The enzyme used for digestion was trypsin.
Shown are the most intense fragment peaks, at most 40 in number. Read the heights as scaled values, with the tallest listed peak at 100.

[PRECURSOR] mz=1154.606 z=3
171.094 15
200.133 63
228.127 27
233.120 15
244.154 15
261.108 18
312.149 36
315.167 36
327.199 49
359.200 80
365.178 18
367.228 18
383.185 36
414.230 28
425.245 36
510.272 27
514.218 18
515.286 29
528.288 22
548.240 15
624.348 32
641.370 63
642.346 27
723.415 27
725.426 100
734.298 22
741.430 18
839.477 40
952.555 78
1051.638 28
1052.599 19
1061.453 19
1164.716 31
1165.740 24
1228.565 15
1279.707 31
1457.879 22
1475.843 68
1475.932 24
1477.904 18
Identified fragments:
- b3+, 327.199
- y3+, 359.200
- b4+, 414.230
- b5-H2O+, 510.272
- y5+, 515.286
- b6+, 641.370
- b7-NH3+, 723.415
- y7+, 725.426
- y8+, 839.477
- y9+, 952.555
- y10+, 1051.638
- y11+, 1164.716
- y12+, 1279.707
- y14+, 1475.843
Top candidate: [Carbamidomethyl]-GIVSNIVPVADMPYTADGEPVDIVLNPLGVPSR, probability 40%
Observed mass: 3460.796 Da